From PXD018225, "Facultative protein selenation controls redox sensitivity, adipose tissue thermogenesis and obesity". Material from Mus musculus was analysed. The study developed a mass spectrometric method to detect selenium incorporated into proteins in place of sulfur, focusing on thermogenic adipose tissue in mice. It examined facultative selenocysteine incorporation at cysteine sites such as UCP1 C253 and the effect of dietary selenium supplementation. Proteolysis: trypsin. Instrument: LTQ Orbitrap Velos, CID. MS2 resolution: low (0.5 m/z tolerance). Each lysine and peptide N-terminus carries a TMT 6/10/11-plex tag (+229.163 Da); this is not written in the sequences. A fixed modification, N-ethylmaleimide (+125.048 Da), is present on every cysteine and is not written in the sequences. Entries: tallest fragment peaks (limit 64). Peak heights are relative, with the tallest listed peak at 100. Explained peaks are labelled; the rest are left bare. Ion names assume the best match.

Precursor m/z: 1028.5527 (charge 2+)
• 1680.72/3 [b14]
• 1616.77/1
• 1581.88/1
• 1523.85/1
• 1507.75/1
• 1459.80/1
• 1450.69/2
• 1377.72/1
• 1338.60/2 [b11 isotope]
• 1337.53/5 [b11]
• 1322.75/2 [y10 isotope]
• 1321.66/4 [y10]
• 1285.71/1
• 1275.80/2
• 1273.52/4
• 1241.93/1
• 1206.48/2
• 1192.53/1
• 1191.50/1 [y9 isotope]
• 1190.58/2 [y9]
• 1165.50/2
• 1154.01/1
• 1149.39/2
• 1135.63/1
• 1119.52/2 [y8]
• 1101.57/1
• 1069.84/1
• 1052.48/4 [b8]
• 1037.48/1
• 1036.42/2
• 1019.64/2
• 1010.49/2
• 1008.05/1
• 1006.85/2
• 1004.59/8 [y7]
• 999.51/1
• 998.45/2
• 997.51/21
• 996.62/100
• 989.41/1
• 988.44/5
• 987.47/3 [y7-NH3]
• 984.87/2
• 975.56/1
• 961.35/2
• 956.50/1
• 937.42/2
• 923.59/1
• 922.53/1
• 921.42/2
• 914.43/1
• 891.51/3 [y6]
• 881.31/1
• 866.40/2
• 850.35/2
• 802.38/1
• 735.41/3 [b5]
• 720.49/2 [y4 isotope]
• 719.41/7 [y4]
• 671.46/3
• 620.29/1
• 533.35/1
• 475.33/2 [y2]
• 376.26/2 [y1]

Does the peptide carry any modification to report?
Yes. Modification entry: oxidation on M3.

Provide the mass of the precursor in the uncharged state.
2055.091 Da = 2 × (m/z − 1.00728).

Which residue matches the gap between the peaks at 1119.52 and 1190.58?
Peak-to-peak difference 71.06; matches alanine (A), residue mass 71.04.

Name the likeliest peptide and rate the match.
TAM[+15.9949]SVMADLGDLMVK, 0.90; alternatively TAMSVM[+15.9949]ADLGDLMVK, 0.10
The site of the modification is ambiguous.